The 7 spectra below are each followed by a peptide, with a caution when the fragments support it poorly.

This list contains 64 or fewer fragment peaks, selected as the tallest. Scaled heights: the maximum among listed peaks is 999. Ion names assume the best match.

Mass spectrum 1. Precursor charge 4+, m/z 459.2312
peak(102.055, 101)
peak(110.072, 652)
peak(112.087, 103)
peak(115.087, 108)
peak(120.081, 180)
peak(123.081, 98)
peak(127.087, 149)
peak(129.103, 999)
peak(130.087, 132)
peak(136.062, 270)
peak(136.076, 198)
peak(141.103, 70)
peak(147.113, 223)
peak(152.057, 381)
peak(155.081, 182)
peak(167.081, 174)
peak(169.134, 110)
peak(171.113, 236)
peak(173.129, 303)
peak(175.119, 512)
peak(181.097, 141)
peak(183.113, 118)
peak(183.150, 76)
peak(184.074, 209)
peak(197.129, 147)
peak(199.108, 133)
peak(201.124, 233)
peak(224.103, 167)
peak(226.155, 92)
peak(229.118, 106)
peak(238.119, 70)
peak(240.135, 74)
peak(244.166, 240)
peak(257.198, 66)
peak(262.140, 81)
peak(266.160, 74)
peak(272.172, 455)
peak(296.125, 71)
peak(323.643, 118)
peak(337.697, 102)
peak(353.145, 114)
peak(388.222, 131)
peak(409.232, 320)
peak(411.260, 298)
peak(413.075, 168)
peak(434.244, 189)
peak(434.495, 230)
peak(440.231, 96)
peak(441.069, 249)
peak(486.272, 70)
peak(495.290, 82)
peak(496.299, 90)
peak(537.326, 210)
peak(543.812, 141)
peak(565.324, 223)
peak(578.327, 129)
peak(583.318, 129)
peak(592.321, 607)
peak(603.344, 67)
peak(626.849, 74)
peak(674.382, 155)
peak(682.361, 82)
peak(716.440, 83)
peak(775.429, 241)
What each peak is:
* 110.07 = imm H
* 112.09 = imm R-17
* 175.12 = y1
* 201.12 = a2
* 229.12 = b2
* 272.17 = y2
* 337.70 = y5^2
* 388.22 = y6^2
* 409.23 = y3
* 495.29 = y8^2
* 537.33 = y4
* 543.81 = y9^2
* 578.33 = y10-98^2
* 626.85 = y11-98^2
* 674.38 = y5
* 775.43 = y6
Peptide call: IDGPTPS(ph)PTITHKHPR [95%]
Measured neutral mass: 1832.896 Da

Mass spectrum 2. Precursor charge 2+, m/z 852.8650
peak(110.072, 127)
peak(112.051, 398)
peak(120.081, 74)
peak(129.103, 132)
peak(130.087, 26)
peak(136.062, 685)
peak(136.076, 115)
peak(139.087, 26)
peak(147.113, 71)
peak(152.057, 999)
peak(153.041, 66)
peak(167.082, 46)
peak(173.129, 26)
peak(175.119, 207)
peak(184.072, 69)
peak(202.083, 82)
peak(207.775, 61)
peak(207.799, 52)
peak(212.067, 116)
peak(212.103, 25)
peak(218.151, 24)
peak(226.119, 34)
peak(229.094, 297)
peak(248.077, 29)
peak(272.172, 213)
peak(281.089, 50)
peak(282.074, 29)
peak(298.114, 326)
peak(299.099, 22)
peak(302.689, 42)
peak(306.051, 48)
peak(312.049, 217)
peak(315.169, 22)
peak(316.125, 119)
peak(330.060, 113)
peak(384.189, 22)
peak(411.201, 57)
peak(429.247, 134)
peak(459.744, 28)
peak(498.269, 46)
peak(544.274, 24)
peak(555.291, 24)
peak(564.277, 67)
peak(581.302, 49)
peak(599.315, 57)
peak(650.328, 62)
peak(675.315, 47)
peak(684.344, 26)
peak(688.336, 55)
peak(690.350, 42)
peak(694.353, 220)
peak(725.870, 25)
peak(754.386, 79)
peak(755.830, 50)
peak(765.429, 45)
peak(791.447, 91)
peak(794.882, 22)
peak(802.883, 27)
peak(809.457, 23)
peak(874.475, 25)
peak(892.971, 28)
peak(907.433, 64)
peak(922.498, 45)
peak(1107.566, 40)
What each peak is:
* 129.10 = y1-18
* 130.09 = y1-17
* 147.11 = y1
* 212.07 = b2-17
* 218.15 = y2
* 229.09 = b2
* 298.11 = b3-18
* 299.10 = b3-17
* 315.17 = y3-17
* 316.13 = b3
* 411.20 = b4-18
* 429.25 = y4
* 498.27 = y5-98
* 599.32 = y6-98
* 809.46 = y8-98
* 907.43 = y8
Peptide call: NNSIS(ph)TTPITS(ph)PNAK [50%]; or NNSISTT(ph)PITS(ph)PNAK [25%]; or NNSIST(ph)TPITS(ph)PNAK [15%]
Same sequence; the site is what is uncertain.
Measured neutral mass: 1703.715 Da

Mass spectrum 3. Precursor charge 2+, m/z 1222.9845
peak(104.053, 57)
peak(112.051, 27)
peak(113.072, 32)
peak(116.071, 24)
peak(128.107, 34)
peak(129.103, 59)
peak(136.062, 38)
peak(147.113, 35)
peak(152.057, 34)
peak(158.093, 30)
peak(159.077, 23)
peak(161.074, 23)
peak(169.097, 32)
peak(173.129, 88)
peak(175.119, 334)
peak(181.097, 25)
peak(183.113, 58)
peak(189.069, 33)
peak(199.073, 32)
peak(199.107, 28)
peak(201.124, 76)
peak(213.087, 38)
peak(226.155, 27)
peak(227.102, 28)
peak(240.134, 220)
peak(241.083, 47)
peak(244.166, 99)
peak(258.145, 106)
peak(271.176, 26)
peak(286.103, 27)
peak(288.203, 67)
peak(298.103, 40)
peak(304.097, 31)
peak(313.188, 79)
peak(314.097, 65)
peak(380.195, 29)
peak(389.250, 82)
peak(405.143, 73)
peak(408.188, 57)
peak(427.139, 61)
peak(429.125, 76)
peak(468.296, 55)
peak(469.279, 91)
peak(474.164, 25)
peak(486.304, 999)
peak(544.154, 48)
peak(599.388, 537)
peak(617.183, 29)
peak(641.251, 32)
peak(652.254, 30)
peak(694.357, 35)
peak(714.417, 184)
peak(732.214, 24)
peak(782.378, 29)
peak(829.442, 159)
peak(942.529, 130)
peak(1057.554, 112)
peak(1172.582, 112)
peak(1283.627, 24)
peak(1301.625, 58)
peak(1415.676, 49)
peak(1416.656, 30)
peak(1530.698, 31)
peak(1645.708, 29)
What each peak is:
* 104.05 = imm M
* 158.09 = y1-17
* 159.08 = TG internal
* 161.07 = GM-28 internal
* 173.13 = a2
* 175.12 = y1
* 181.10 = PT-18 internal
* 183.11 = b2-18
* 189.07 = GM internal
* 199.11 = PT internal
* 201.12 = b2
* 240.13 = b3-18
* 258.15 = b3
* 271.18 = y2-17
* 288.20 = y2
* 304.10 = GMD internal
* 389.25 = y3
* 405.14 = TGMD internal
* 468.30 = y4-18
* 469.28 = y4-17
* 486.30 = y4
* 599.39 = y5
* 714.42 = y6
* 829.44 = y7
* 942.53 = y8
* 1057.55 = y9
* 1172.58 = y10
* 1301.63 = y11
* 1415.68 = y12
* 1530.70 = y13
* 1645.71 = y14
Peptide call: VTGMDS(ph)EDDNEDDLDDLPTLR [98%]
Measured neutral mass: 2443.954 Da

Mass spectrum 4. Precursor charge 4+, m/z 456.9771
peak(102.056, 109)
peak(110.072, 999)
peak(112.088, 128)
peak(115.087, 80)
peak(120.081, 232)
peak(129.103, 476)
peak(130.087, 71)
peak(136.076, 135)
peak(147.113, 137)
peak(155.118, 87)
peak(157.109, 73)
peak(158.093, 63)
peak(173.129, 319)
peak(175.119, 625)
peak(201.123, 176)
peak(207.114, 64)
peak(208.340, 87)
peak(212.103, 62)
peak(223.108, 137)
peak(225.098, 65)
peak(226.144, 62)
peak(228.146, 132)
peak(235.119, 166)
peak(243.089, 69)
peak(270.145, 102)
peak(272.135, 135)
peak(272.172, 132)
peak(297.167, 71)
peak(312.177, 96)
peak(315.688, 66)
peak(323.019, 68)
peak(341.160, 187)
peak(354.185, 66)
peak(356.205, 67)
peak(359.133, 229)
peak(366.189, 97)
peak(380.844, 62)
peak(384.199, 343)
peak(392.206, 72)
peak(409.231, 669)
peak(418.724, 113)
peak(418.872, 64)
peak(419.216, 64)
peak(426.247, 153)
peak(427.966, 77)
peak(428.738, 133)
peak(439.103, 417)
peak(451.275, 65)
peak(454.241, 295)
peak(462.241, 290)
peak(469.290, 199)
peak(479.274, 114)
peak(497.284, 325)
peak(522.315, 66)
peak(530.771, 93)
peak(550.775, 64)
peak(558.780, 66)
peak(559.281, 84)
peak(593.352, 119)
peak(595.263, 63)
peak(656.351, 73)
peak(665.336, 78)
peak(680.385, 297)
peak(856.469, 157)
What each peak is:
* 102.06 = imm E
* 110.07 = imm H
* 112.09 = imm R-17
* 157.11 = y1-18
* 158.09 = y1-17
* 173.13 = SL-28 internal
* 175.12 = y1
* 201.12 = SL internal
* 225.10 = HS internal
* 228.15 = b2
* 235.12 = PH internal
* 297.17 = b3-98
* 312.18 = y2
* 384.20 = b4-98
* 392.21 = y3-17
* 409.23 = y3
* 428.74 = y8-18^2
* 497.28 = b5-98
* 522.32 = y4
* 559.28 = y10^2
* 593.35 = y5
* 595.26 = b5
* 680.39 = y6
Peptide call: RAS(ph)SLIENGHSAIPHR [75%]; or RASS(ph)LIENGHSAIPHR [25%]
Same sequence; the site is what is uncertain.
Measured neutral mass: 1823.879 Da

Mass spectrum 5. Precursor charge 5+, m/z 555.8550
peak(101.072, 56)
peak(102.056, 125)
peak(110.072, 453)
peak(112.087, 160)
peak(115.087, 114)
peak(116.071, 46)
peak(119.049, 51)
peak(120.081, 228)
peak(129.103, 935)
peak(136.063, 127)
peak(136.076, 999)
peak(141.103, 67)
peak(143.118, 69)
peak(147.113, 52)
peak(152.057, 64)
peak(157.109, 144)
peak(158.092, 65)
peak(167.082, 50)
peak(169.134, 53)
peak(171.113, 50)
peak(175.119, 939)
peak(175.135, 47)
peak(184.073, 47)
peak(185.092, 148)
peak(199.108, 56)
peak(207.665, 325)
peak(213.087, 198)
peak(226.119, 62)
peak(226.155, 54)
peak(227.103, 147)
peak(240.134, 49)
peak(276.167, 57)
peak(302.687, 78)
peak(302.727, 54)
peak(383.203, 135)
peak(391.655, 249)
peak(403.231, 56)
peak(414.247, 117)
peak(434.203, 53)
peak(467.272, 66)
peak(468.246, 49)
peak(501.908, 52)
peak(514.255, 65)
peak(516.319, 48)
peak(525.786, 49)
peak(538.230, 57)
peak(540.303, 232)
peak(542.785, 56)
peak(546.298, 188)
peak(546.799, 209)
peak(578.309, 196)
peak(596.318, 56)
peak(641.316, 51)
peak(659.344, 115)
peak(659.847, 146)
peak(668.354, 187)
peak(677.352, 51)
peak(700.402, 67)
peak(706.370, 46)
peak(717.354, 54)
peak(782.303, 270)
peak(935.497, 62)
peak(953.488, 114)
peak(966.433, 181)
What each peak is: no ion series assigned
Peptide call: unknown
Measured neutral mass: 2774.239 Da

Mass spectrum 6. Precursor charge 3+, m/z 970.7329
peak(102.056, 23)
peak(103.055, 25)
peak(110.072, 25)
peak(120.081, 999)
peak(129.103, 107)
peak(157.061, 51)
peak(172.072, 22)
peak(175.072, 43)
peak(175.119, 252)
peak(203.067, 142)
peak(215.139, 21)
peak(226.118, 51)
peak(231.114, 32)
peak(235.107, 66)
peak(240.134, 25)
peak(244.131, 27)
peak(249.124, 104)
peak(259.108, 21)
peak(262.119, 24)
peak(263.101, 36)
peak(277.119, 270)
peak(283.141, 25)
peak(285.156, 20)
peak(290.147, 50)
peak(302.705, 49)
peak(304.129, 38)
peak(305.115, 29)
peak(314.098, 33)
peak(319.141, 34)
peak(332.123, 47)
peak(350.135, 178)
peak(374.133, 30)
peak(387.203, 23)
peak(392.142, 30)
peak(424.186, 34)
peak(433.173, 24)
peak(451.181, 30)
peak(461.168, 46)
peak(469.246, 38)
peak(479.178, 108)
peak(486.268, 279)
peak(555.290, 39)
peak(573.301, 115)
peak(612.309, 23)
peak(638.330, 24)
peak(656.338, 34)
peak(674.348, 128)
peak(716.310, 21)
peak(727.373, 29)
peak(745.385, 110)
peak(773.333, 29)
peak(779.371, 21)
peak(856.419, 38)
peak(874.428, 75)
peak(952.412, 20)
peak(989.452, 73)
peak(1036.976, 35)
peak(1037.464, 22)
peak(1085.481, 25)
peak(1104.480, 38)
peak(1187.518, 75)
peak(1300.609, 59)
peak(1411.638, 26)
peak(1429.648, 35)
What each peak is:
* 102.06 = imm E
* 120.08 = imm F
* 172.07 = NG internal
* 175.07 = a2
* 175.12 = y1
* 203.07 = b2
* 235.11 = DF-28 internal
* 244.13 = DK internal
* 249.12 = FE-28 internal
* 259.11 = FE-18 internal
* 262.12 = FN internal
* 263.10 = DF internal
* 277.12 = FE internal
* 285.16 = NGL internal
* 290.15 = y2
* 319.14 = FNG internal
* 332.12 = b3-18
* 350.14 = b3
* 374.13 = DFE-18 internal
* 392.14 = DFE internal
* 424.19 = FEF internal
* 451.18 = a4
* 461.17 = b4-18
* 469.25 = y4-17
* 479.18 = b4
* 486.27 = y4
* 555.29 = y5-18
* 573.30 = y5
* 656.34 = y6-18
* 674.35 = y6
* 727.37 = y7-18
* 745.39 = y7
* 779.37 = y14-98^2
* 856.42 = y8-18
* 874.43 = y8
* 989.45 = y9
* 1036.98 = y19-98^2
* 1037.46 = y19-98^2 iso1
* 1104.48 = y10
* 1187.52 = y11-98
* 1300.61 = y12-98
* 1429.65 = y13-98
Peptide call: SDFEFNGLDDDKELT(ph)DDEATSPVDR [99%]
Measured neutral mass: 2909.177 Da

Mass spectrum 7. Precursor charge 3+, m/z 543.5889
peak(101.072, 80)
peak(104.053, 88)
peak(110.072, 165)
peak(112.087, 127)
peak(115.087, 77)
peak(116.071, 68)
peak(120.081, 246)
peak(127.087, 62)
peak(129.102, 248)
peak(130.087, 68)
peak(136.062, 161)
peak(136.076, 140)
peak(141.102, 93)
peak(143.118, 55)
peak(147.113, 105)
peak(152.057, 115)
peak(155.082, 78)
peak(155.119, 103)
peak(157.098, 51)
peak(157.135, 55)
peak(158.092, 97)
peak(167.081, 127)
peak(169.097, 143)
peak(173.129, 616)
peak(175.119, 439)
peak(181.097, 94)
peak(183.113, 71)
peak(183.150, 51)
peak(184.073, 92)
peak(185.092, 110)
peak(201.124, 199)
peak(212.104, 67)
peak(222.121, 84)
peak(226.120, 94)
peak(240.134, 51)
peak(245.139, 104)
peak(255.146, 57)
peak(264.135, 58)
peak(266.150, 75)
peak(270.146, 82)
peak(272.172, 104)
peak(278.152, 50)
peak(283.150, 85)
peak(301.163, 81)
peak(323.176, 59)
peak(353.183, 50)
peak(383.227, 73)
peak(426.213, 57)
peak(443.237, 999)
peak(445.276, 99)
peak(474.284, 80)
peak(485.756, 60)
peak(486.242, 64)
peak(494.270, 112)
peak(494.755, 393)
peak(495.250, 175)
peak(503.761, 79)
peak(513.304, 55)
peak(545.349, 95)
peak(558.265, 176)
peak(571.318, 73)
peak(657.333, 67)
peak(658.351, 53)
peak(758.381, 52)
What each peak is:
* 112.09 = imm R-17
* 158.09 = y1-17
* 173.13 = a2
* 175.12 = y1
* 183.11 = b2-18
* 201.12 = b2
* 222.12 = y4^2
* 270.15 = b3-98
* 383.23 = b4-98
* 426.21 = y4-17
* 443.24 = y4
* 558.27 = y5
* 657.33 = y6
* 758.38 = y7
Peptide call: TVS(ph)ITSTTTVDPNGR [35%]; or TVSITS(ph)TTTVDPNGR [25%]; or TVSIT(ph)STTTVDPNGR [15%]; or TVSITST(ph)TTVDPNGR [10%]
Same sequence; the site is what is uncertain.
Measured neutral mass: 1627.745 Da

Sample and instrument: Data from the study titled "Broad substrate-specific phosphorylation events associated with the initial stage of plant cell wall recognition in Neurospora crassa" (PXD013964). The sample was taken from Neurospora crassa. The mass spectrometer used for acquisition was Q Exactive.